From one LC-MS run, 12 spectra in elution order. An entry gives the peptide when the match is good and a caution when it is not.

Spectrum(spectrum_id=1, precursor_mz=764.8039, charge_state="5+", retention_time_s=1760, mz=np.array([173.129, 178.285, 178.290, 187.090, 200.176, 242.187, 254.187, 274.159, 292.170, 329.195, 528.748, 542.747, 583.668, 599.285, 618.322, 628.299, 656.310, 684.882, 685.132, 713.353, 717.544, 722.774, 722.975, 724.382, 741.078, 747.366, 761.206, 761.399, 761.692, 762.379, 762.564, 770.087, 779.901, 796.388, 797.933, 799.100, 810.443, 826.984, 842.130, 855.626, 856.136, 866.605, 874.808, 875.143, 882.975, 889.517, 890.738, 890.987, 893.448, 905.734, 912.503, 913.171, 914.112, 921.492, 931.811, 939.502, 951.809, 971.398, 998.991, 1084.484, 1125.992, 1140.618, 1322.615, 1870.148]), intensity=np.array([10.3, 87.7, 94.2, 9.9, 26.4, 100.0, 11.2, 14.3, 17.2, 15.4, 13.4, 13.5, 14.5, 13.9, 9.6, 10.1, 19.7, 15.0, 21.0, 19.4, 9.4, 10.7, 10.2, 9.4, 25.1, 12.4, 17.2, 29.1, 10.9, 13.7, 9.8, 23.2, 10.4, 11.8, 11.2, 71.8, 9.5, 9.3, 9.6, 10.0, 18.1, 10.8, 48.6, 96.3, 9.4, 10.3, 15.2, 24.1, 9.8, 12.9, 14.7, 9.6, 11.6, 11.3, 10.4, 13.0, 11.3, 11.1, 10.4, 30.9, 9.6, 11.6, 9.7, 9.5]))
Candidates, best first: {"DGFQSNHAGGILGGISSGQQIIAHM[Oxidation]ALKPTSSITVPGR as its M+1 isotope": "toss-up, 55%", "none of these": "toss-up, 45%"}
Peak annotations: 875.143 [y26 3+ isotope] | 799.100 [y23 3+] | 874.808 [y26 3+] | 1084.484 [b11] | 741.078 [y21 3+] | 770.087 [y22 3+] | 656.310 [b14 2+] | 329.195 [y3] | 912.503 [y27 3+] | 599.285 [b12 2+] | 542.747 [b11 2+] | 747.366 [b16-H2O 2+] | 971.398 [b10]

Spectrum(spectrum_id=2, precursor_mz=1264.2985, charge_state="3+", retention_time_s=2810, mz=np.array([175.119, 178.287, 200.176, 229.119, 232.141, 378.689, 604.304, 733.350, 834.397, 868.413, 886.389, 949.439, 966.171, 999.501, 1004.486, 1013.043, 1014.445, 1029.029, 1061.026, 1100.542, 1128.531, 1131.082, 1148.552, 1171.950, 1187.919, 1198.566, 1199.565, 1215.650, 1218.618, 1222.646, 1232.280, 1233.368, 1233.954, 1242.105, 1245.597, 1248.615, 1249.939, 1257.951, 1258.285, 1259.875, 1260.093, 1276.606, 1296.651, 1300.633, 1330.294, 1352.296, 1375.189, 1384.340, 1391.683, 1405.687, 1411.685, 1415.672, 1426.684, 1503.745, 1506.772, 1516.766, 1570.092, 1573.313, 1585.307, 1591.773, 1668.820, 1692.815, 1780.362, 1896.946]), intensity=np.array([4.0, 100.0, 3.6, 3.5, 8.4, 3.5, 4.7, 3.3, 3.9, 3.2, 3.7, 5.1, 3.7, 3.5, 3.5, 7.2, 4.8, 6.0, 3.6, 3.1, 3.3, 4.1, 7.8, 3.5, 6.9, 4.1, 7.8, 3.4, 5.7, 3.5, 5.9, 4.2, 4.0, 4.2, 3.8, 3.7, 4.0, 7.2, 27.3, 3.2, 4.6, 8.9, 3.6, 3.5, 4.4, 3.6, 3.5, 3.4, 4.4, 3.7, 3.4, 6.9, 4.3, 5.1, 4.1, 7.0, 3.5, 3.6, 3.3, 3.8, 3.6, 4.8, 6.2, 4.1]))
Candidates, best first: {"VEMFNHQGALAN[Deamidated]LTAAINTTTSNIQSLNTEEKDGR as its M+1 isotope": "likely, 75%", "VEMFNHQGALANLTAAINTTTSNIQSLNTEEKDGR as its M+2 isotope": "long shot, 10%", "none of these": "long shot, 15%"}
Deamidation and a 13C precursor both add about 1 Da.
Protein: Guanosine-3',5'-bis(diphosphate) 3'-pyrophosphohydrolase (spoT, P0AG25)
Organism: Escherichia coli
Peak annotations, taking the likeliest candidate: 1258.285 [p-NH3 3+] | 1276.606 [y11] | 232.141 [y2] | 1148.552 [y10] | 1199.565 [b11 isotope] | 1257.951 [p-H2O 3+] | 1516.766 [y29 2+] | 1187.919 [y33 3+] | 1503.745 [y13] | 1014.445 [b9] | 604.304 [y5] | 1426.684 [b13] | 1896.946 [b18] | 1198.566 [b11] | 175.119 [y1] | 834.397 [y7] | 886.389 [b7] | 1248.615 [b24-H2O 2+] | 1296.651 [y24 2+] | 1061.026 [y19 2+] | 999.501 [b19 2+] | 229.119 [b2] | 1004.486 [y18 2+] | 1585.307 [y30 2+] | 733.350 [y6] | 1100.542 [b21 2+]

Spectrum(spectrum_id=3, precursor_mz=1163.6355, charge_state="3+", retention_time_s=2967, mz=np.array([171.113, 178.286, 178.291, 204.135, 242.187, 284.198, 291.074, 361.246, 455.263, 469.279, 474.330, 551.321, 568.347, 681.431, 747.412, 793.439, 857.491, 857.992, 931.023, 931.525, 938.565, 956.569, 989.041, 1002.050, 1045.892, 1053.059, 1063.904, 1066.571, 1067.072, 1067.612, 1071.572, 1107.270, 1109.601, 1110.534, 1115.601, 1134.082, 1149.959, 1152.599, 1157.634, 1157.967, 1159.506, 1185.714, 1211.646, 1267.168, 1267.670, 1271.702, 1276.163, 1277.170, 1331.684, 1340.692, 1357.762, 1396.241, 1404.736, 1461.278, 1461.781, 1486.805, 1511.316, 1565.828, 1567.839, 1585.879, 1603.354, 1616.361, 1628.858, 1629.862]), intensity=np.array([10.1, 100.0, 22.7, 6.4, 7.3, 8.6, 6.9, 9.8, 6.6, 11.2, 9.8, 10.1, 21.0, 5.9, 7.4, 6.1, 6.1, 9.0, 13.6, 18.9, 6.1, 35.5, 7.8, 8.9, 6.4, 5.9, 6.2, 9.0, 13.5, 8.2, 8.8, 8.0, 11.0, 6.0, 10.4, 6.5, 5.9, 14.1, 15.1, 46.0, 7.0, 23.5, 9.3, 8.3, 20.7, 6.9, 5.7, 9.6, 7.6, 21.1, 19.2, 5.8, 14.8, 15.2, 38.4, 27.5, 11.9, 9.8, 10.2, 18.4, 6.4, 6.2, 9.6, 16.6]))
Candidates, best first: {"VAIANVLKEEGFIEDFKVEGDTKPE[Methyl]LELTLK": "toss-up, 45%", "VAIANVLKEEGFIEDFKVEGDTKPELE[Methyl]LTLK": "toss-up, 45%"}
These differ only in where the modification sits.
Protein: Small ribosomal subunit protein uS8 (rpsH, P0A7W9)
Organism: Escherichia coli
Peak annotations, taking the likeliest candidate: 1157.967 [p-NH3 3+] | 1461.781 [y25 2+ isotope] | 956.569 [y8] | 1486.805 [y13] | 1185.714 [y10] | 1340.692 [y23 2+] | 568.347 [b6] | 1267.670 [b23 2+ isotope] | 1357.762 [y12] | 931.525 [y16 2+ isotope] | 1585.879 [y14] | 1629.862 [b15 isotope] | 1461.278 [y25 2+] | 1157.634 [p-H2O 3+] | 1404.736 [y24 2+] | 1152.599 [b21 2+] | 931.023 [y16 2+] | 1067.072 [b19 2+ isotope] | 469.279 [b5] | 1109.601 [y19 2+] | 1567.839 [y27 2+] | 171.113 [b2] | 551.321 [b6-NH3] | 361.246 [y3] | 474.330 [y4] | 1628.858 [b15] | 1211.646 [y21 2+] | 1066.571 [b19 2+] | 857.992 [y15 2+ isotope] | 1002.050 [b18 2+] | 284.198 [b3] | 1267.168 [b23 2+] | 1067.612 [b10] | 1331.684 [y23-H2O 2+] | 242.187 [y2-H2O] | 1271.702 [b12] | 1603.354 [y28 2+] | 938.565 [b9] | 857.491 [y15 2+] | 793.439 [y14 2+] | 681.431 [b7] | 1053.059 [y18 2+] | 1276.163 [y22 2+]

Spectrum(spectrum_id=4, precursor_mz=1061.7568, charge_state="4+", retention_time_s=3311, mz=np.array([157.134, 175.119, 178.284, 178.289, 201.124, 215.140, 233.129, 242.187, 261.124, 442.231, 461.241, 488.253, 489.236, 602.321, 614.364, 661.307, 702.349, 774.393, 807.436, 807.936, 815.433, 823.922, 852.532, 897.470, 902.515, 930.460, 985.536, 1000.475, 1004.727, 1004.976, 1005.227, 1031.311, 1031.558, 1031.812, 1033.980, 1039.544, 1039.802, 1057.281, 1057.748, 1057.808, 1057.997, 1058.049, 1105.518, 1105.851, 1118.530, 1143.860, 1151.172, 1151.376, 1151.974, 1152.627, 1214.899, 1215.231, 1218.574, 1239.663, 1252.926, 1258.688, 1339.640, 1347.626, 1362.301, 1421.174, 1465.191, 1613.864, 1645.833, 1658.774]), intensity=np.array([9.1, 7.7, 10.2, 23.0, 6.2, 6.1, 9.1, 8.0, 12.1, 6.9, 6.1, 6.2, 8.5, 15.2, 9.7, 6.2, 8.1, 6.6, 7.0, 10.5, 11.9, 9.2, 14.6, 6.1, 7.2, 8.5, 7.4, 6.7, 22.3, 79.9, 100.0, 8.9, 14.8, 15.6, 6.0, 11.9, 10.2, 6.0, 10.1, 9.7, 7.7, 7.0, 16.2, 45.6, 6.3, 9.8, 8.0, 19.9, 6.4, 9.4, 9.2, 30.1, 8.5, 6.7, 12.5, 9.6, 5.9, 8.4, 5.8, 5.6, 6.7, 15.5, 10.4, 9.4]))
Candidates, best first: {"LDPYINVDPGTMSPIQHGE[Methyl]VFVTEDGAETDLDLGHYER": "long shot, 25%", "LDPYINVDPGTMSPIQHGEVFVTE[Methyl]DGAETDLDLGHYER": "long shot, 5%", "none of these": "likely, 70%"}
These differ only in where the modification sits.
Peak annotations, taking the likeliest candidate: 1005.227 [y36 4+ 2nd isotope] | 1004.976 [y36 4+ isotope] | 1105.851 [y30 3+ isotope] | 1215.231 [y33 3+ isotope] | 1004.727 [y36 4+] | 1105.518 [y30 3+] | 602.321 [b5] | 815.433 [b7] | 1143.860 [y31 3+] | 1214.899 [y33 3+] | 930.460 [b8] | 489.236 [b4] | 1218.574 [y10] | 1347.626 [y11] | 175.119 [y1] | 774.393 [y6] | 661.307 [y5] | 201.124 [a2] | 461.241 [a4] | 1033.980 [y18 2+] | 1421.174 [y25 2+]

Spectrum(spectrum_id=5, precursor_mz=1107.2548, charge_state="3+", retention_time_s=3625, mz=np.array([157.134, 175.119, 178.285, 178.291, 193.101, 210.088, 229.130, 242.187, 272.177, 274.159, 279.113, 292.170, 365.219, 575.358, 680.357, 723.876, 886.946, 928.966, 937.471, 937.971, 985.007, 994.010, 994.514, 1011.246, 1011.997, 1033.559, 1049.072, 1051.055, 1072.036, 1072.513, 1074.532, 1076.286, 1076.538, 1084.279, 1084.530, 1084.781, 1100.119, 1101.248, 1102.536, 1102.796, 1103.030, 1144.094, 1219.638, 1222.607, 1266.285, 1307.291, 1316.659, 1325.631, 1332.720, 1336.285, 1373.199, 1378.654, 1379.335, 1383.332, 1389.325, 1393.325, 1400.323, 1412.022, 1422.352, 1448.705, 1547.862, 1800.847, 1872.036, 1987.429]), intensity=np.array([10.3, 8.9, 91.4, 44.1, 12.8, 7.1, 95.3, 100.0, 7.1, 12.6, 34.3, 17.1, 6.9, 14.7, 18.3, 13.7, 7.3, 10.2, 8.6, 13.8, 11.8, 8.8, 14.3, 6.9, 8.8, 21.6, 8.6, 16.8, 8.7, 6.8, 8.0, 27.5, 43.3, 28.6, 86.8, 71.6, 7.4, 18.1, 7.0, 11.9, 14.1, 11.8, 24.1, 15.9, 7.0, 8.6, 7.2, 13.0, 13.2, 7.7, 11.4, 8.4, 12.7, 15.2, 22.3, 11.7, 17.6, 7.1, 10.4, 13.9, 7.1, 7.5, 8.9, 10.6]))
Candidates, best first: {"YLHTLHTMGPAPEPNLTILWSEELPIAFK as its M+1 isotope": "very likely, 85%", "none of these": "long shot, 15%"}
Molecular formula: C156H236N36O42S
Calculated mass: 3317.7159 Da
Protein: PFL-like enzyme TdcE (tdcE, P42632)
Organism: Escherichia coli
Peak annotations: 1219.638 [y10] | 1033.559 [y9] | 1101.248 [p-NH3 3+] | 1222.607 [b11] | 575.358 [y5] | 994.514 [b18 2+ isotope] | 1448.705 [b13] | 937.971 [b17 2+ isotope] | 1332.720 [y11] | 985.007 [b18-H2O 2+] | 994.010 [b18 2+] | 1049.072 [y18 2+] | 937.471 [b17 2+] | 886.946 [b16 2+] | 365.219 [y3]

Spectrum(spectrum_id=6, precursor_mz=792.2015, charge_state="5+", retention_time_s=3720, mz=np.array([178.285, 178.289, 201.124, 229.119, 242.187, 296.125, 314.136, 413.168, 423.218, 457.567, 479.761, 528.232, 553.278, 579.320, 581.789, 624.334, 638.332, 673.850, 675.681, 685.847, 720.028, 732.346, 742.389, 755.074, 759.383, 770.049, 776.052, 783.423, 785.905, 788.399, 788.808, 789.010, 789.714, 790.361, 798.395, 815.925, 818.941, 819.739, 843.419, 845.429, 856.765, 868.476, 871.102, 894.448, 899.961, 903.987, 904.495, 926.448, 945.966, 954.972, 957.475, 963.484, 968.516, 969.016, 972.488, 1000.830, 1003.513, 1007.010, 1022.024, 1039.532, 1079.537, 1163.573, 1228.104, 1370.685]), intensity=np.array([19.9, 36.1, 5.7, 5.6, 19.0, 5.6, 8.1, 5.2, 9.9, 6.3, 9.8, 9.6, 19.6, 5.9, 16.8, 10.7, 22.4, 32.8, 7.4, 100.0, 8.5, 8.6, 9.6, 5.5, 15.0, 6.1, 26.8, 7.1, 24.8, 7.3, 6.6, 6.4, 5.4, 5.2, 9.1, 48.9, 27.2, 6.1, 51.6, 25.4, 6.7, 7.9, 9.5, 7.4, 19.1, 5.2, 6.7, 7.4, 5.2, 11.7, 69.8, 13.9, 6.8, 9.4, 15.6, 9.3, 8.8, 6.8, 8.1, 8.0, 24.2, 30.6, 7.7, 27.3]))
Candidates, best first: {"GHHTDIAIIM[Oxidation]GLAGNLPDTVDIDSIPSFIQDVNTHGR as its M+1 isotope": "near certain, 99%"}
Molecular formula: C171H271N49O57S
Calculated mass: 3954.9534 Da
Protein: L-serine dehydratase 2 (sdaB, P30744)
Organism: Escherichia coli
Peak annotations: 685.847 [y12 2+] | 957.475 [y17 2+] | 843.419 [y15 2+] | 815.925 [b16 2+] | 673.850 [b13 2+] | 1163.573 [y21 2+] | 1370.685 [y12] | 776.052 [y21 3+] | 845.429 [b8] | 785.905 [y14 2+] | 1079.537 [b21 2+] | 638.332 [b12 2+] | 553.278 [b10 2+] | 899.961 [y16 2+] | 581.789 [b11 2+] | 972.488 [b19 2+] | 759.383 [b15 2+] | 963.484 [b19-H2O 2+] | 423.218 [b8 2+] | 479.761 [b9 2+] | 528.232 [int(PDTVD)] | 742.389 [y13 2+] | 798.395 [y7] | 732.346 [b7] | 720.028 [b21 3+] | 314.136 [b3-H2O] | 1022.024 [b20 2+] | 1039.532 [y9] | 1228.104 [b24-H2O 2+] | 894.448 [y25 3+] | 926.448 [y8] | 788.399 [p-H2O 5+] | 1007.010 [y18 2+] | 457.567 [y12 3+] | 201.124 [int(TV)] | 229.119 [int(DI)]

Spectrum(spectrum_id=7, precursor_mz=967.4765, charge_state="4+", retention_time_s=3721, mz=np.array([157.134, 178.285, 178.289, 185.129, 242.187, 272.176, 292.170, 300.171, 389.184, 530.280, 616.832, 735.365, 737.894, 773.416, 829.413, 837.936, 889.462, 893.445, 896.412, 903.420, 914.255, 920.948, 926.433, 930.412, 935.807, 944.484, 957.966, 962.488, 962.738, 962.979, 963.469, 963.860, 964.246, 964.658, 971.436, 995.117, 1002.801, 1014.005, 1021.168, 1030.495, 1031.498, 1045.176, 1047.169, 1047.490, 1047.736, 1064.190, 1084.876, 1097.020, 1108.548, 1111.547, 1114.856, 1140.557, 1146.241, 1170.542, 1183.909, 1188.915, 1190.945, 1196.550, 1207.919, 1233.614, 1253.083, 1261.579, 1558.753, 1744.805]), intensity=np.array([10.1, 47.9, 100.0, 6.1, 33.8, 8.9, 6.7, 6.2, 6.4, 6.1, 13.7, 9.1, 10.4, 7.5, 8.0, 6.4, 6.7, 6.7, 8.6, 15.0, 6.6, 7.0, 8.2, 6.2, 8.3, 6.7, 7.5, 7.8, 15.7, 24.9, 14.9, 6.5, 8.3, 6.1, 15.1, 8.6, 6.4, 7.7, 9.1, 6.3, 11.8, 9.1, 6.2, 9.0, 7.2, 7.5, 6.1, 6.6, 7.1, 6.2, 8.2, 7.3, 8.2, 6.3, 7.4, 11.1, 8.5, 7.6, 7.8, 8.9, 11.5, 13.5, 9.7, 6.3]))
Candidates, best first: {"ALLNLGHTFGHAIEAEMGYGN[Deamidated]WLHGEAVAAGMVMAAR": "toss-up, 45%", "ALLNLGHTFGHAIEAEMGYGNWLHGEAVAAGMVMAAR as its M+1 isotope": "long shot, 25%", "none of these": "long shot, 30%"}
Deamidation and a 13C precursor both add about 1 Da.
Peak annotations, taking the likeliest candidate: 962.979 [p-H2O 4+] | 616.832 [b12 2+] | 1261.579 [y24 2+] | 1031.498 [y20 2+] | 1253.083 [y24-NH3 2+] | 737.894 [b14 2+] | 157.134 [a2] | 735.365 [y7] | 1021.168 [b29 3+] | 1233.614 [y13] | 1114.856 [y32 3+] | 829.413 [b16-NH3 2+] | 1207.919 [b35 3+] | 773.416 [b15 2+] | 1140.557 [b33 3+] | 1097.020 [y21 2+] | 837.936 [b16 2+] | 300.171 [y3-NH3] | 185.129 [b2] | 530.280 [y5-NH3]

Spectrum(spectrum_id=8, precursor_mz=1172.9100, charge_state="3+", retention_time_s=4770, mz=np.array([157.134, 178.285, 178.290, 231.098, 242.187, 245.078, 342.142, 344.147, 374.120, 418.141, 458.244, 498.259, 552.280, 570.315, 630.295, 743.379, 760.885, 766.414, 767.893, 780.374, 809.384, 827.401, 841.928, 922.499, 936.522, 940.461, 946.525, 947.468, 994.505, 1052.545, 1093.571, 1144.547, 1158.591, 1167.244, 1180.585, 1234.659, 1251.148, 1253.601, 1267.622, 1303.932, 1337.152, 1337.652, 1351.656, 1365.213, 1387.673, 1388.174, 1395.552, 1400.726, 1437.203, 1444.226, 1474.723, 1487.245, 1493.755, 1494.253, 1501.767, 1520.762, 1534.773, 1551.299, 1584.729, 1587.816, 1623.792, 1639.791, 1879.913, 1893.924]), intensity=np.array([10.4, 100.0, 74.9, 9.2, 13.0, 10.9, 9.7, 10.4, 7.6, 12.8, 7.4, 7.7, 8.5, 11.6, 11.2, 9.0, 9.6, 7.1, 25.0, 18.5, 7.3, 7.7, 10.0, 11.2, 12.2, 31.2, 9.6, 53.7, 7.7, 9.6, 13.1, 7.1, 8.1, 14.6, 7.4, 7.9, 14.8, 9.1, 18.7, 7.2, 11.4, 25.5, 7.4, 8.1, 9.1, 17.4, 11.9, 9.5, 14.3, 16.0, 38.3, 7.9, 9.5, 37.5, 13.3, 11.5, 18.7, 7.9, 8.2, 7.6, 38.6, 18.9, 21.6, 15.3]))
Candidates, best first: no confident match

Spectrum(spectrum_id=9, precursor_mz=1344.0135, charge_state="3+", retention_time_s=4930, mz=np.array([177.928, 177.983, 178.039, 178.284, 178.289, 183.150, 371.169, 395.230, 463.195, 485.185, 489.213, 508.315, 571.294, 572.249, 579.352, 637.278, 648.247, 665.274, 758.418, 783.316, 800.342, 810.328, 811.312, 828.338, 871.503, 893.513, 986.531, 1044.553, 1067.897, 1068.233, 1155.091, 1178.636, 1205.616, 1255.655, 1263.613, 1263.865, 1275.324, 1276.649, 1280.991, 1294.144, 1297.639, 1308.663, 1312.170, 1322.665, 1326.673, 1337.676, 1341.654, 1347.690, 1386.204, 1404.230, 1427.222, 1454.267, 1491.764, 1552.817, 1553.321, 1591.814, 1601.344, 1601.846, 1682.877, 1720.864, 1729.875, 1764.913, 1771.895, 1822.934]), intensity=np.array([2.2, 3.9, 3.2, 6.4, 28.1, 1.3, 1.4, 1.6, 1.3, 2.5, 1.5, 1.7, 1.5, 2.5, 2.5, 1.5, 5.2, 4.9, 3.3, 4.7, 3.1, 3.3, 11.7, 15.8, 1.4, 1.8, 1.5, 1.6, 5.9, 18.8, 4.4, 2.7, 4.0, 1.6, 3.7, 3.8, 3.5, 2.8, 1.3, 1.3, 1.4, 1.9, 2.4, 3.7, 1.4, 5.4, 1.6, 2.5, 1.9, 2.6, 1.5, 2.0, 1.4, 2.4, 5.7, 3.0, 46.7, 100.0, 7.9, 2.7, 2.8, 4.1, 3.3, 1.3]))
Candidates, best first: {"MAGAGNYYPPTVLANVTPEMTAFREEMFGPVAAITIAK as its M+1 isotope": "toss-up, 60%", "none of these": "toss-up, 40%"}
Peak annotations: 1601.846 [y30 2+ isotope] | 1601.344 [y30 2+] | 828.338 [b8] | 811.312 [b8-NH3] | 1682.877 [y31 2+] | 1553.321 [y29 2+ isotope] | 1337.676 [p-H2O 3+] | 648.247 [b7-NH3] | 665.274 [b7] | 1155.091 [y21 2+] | 1205.616 [y22 2+] | 810.328 [b8-H2O] | 800.342 [a8] | 1404.230 [y26 2+] | 579.352 [int(PPTVLA)] | 485.185 [b6-NH3] | 1347.690 [y25 2+] | 1312.170 [y24 2+] | 1552.817 [y29 2+] | 508.315 [int(PPTVL)] | 1341.654 [b25 2+] | 395.230 [int(PPTV)] | 637.278 [a7]

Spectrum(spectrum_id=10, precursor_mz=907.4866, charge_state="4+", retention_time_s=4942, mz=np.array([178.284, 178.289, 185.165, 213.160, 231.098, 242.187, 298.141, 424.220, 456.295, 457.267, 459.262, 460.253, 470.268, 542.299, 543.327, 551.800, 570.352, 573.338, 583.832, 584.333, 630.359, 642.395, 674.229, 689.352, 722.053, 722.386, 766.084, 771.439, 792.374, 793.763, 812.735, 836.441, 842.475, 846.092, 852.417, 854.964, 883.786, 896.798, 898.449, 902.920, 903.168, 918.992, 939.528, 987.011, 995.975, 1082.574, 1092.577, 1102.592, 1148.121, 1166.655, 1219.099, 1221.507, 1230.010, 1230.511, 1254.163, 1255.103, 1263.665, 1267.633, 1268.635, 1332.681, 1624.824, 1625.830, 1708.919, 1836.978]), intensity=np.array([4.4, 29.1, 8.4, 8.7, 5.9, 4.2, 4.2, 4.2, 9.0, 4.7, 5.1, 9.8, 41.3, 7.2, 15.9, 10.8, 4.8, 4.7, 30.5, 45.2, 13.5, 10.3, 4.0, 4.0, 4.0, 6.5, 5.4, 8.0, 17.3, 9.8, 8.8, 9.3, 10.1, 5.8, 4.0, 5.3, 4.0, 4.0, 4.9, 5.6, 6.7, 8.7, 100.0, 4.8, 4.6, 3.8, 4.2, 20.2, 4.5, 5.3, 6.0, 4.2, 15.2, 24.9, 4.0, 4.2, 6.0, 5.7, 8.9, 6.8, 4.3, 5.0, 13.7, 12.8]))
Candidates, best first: no confident match

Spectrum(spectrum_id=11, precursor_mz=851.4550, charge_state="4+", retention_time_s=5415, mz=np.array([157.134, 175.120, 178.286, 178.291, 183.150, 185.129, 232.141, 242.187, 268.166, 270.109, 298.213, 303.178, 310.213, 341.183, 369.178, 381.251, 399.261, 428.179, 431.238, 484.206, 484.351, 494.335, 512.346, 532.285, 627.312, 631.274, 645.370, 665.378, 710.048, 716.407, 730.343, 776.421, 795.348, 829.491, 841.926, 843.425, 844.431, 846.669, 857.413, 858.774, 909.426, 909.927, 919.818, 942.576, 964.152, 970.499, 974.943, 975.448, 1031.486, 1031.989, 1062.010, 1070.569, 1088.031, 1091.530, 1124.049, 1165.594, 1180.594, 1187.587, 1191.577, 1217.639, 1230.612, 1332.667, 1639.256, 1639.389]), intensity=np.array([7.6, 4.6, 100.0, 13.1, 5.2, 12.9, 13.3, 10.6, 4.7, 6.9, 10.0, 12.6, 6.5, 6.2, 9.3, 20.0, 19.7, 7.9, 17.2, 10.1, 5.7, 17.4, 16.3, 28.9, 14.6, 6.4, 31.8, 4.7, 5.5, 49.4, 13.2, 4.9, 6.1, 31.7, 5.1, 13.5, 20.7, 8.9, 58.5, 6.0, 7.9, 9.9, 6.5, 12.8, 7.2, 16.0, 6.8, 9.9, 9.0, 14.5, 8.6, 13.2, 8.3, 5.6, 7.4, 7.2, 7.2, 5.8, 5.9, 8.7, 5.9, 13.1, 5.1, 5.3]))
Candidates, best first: {"ALITLPENAHVMPPVVIEDASDM[Oxidation]LLAITQAGR as its M+1 isotope": "toss-up, 50%", "ALITLPENAHVM[Oxidation]PPVVIEDASDMLLAITQAGR as its M+1 isotope": "long shot, 35%", "none of these": "long shot, 15%"}
These differ only in where the modification sits.
Protein: DNA topoisomerase 4 subunit A (parC, P0AFI3)
Organism: Escherichia coli
Peak annotations, taking the likeliest candidate: 716.407 [y7] | 645.370 [y6] | 829.491 [y8] | 532.285 [y5] | 381.251 [b4-H2O] | 399.261 [b4] | 494.335 [b5-H2O] | 431.238 [y4] | 512.346 [b5] | 232.141 [y2] | 185.129 [b2] | 942.576 [y9] | 303.178 [y3] | 298.213 [b3] | 157.134 [a2] | 964.152 [y27 3+] | 1230.612 [b23 2+] | 484.351 [a5] | 175.120 [y1]

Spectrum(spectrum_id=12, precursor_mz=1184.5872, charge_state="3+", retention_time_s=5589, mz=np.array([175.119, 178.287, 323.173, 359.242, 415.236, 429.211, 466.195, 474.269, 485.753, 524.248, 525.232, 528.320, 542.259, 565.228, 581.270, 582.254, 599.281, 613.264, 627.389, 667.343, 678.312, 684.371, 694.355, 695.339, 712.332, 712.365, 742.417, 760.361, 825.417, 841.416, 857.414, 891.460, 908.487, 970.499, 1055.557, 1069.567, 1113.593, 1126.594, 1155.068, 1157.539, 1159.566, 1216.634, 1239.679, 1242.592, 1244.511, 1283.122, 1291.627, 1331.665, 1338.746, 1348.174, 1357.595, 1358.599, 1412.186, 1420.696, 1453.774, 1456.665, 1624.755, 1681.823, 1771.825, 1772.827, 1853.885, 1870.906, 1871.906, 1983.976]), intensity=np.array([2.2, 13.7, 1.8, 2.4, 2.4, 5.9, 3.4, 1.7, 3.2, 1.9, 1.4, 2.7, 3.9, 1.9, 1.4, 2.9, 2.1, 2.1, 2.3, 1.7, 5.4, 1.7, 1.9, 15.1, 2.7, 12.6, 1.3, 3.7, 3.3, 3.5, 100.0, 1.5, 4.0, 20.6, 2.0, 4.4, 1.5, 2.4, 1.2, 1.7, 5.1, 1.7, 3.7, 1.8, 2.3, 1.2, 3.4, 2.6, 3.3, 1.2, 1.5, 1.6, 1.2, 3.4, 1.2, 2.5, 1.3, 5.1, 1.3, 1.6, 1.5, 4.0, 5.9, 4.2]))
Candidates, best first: {"EANNLGIPVFAIVDTNSDPD[Dehydrated]GVDFVIPGNDDAIR": "likely, 80%", "none of these": "long shot, 20%"}
Peak annotations: 857.414 [y8] | 970.499 [y9] | 695.339 [b7-NH3] | 712.365 [b7] | 429.211 [y8 2+] | 1681.823 [y16] | 1069.567 [y10] | 908.487 [b9] | 542.259 [b5] | 760.361 [y7] | 1239.679 [b12] | 841.416 [y16 2+] | 466.195 [int(PD[Dehydrated]GVD)] | 1420.696 [y27 2+] | 1338.746 [b13] | 485.753 [y9 2+] | 582.254 [b6-NH3] | 528.320 [int(PVFAI)] | 1331.665 [y12] | 1126.594 [b11] | 415.236 [int(PVFA)] | 359.242 [y3] | 627.389 [int(PVFAIV)] | 175.119 [y1] | 599.281 [b6] | 613.264 [int(PD[Dehydrated]GVDF)] | 1055.557 [b10] | 524.248 [b5-H2O] | 694.355 [b7-H2O] | 1216.634 [y11] | 474.269 [y4] | 684.371 [a7] | 891.460 [b9-NH3] | 1853.885 [b18-NH3] | 581.270 [b6-H2O] | 525.232 [b5-NH3] | 1412.186 [y27-NH3 2+] | 1453.774 [b14]

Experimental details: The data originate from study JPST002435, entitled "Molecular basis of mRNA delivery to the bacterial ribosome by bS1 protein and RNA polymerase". Organism: Escherichia coli. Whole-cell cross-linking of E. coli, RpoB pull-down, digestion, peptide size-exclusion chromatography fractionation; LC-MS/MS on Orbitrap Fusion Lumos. Sample details: fraction: peptide SEC fraction 5. Enzyme used for proteolysis: trypsin. Mass spectrometer Orbitrap Fusion Lumos, fragmentation HCD.